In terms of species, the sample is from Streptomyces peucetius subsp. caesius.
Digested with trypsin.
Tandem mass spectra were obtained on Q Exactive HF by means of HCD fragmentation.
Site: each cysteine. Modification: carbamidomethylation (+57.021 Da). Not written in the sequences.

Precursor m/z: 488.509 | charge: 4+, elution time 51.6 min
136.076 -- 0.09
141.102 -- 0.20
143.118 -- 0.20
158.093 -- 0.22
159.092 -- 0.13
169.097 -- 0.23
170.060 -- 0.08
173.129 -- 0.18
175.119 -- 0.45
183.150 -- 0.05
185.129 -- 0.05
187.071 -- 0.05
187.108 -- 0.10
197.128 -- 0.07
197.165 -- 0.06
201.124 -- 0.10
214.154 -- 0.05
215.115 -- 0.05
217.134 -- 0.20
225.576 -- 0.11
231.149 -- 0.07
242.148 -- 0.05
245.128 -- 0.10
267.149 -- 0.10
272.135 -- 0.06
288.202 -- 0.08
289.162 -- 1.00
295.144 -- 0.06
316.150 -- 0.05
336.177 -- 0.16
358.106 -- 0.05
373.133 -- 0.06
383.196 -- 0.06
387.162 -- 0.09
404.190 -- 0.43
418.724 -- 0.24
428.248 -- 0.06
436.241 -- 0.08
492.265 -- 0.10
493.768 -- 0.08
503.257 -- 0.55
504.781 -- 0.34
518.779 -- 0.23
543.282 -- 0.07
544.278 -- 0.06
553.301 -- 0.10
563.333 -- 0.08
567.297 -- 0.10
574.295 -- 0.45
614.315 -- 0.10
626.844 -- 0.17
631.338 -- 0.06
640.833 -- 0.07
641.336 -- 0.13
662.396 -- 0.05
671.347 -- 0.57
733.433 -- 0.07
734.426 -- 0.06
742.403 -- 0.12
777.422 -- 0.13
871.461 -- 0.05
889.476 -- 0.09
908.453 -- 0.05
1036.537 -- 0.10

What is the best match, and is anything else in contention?
KLGEDAKFFPFPAVDGGR (0.99)

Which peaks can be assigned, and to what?
289.16: y3
671.35: y7
503.26: y5
574.30: y6
175.12: y1
404.19: y4
518.78: b9 2+
169.10: internal PA
158.09: y1-NH3
217.13: internal FP-CO
141.10: b3-H2O 2+
336.18: y7 2+
742.40: b7
245.13: internal FP
567.30: b10 2+
267.15: internal FF-CO
1036.54: b9
614.32: b6
387.16: y4-NH3
889.48: b8
436.24: b8-H2O 2+
640.83: b11 2+
543.28: b5
272.14: y3-NH3
295.14: internal FF
373.13: internal GEDA
383.20: internal PAVD
428.25: b4
871.46: b8-H2O
215.12: y2-NH3
187.07: internal GE

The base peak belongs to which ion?
Peak at m/z 289.162, assigned y3: the last 3 residues (GGR), charge 1+.

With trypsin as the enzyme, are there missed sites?
2; cleavage was missed after K1 and K7.

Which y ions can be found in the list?
y1, y3, y4, y5, y6 and y7.